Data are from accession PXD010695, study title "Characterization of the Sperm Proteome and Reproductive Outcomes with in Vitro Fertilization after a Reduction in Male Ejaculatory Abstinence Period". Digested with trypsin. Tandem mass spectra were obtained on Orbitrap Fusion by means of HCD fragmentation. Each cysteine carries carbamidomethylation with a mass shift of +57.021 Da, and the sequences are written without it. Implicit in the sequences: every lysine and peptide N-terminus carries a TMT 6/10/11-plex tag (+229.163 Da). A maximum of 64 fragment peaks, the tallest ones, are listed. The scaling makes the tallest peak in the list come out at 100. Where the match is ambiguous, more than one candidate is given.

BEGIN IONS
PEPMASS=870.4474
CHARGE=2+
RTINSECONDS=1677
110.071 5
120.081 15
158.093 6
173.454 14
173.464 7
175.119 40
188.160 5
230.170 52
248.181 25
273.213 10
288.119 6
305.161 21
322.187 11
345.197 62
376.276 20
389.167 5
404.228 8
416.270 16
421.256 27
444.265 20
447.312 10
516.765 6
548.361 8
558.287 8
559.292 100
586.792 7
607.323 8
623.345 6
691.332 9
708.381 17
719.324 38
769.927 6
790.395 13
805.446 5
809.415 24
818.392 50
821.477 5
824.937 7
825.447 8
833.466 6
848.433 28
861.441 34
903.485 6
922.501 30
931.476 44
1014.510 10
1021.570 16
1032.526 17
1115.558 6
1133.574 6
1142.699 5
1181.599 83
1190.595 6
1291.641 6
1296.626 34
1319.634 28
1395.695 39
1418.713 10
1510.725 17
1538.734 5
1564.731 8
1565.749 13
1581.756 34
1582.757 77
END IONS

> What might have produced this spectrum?
  DVDCVLTTGEVFR 0.99

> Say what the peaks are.
559.29 b3; 1181.60 y10; 345.20 b1; 230.17 whole tag; 818.39 b5; 931.48 b6; 175.12 y1; 1395.70 y12; 719.32 b4; 1296.63 y11; 861.44 prec-H2O++; 922.50 y8; 1319.63 b10; 421.26 y3; 809.42 y7; 305.16 y2-NH3; 444.27 b2; 1032.53 b7; 416.27 a2; 1021.57 y9; 120.08 F immonium; 790.40 a5; 322.19 y2; 1014.51 b7-H2O; 1418.71 b11; 691.33 a4; 607.32 y5; 404.23 y3-NH3; 158.09 y1-NH3; 288.12 int. TGE; 1133.57 b8; 1190.60 b9; 903.49 a6; 1291.64 a10; 1115.56 b8-H2O; 389.17 int. TTGE

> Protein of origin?
Cytosolic iron-sulfur assembly component 3 (CIAO3, Q9H6Q4), residues 267 to 279.

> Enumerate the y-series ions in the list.
y1, y2, y3, y5, y7, y8, y9, y10, y11 and y12.

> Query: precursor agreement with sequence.
Against the calculated m/z of 870.4454, the error is +2.3 ppm.